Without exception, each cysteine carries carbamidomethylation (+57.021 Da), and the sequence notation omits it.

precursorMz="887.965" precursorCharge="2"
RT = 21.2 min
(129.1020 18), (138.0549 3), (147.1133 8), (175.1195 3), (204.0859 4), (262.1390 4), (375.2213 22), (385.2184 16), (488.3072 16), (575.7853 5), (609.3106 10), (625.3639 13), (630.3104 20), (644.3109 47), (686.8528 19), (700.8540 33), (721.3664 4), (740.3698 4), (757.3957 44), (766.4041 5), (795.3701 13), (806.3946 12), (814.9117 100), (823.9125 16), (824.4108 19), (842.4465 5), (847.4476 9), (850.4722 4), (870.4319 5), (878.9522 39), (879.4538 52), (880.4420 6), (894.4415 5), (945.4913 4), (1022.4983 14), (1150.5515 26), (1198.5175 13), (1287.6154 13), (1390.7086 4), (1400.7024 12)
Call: IRDSHGEVQQHLLDK (confidence 98%)
Formula: C75H123N25O25
Matched intensity: 82%
Bond coverage: 10 of 14
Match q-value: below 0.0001
Annotated peaks:
(129.1020 18) "y1-H2O", (138.0549 3) "none", (147.1133 8) "y1", (175.1195 3) "none", (204.0859 4) "none", (262.1390 4) "y2", (375.2213 22) "y3", (385.2184 16) "b3", (488.3072 16) "y4", (575.7853 5) "b10^2", (609.3106 10) "b5", (625.3639 13) "y5", (630.3104 20) "none", (644.3109 47) "b11^2", (686.8528 19) "y12-H2O^2", (700.8540 33) "b12^2", (721.3664 4) "none", (740.3698 4) "none", (757.3957 44) "b13^2", (766.4041 5) "none", (795.3701 13) "b7", (806.3946 12) "b14-NH3^2", (814.9117 100) "b14^2", (823.9125 16) "none", (824.4108 19) "none", (842.4465 5) "none", (847.4476 9) "none", (850.4722 4) "none", (870.4319 5) "none", (878.9522 39) "p-H2O^2", (879.4538 52) "p-NH3^2", (880.4420 6) "none", (894.4415 5) "b8", (945.4913 4) "none", (1022.4983 14) "b9", (1150.5515 26) "b10", (1198.5175 13) "none", (1287.6154 13) "b11", (1390.7086 4) "y12", (1400.7024 12) "b12"

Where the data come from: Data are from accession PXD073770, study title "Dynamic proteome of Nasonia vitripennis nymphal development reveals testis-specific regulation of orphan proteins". Sample species: Nasonia vitripennis. The proteins were cleaved with trypsin. MS used: Q Exactive HF.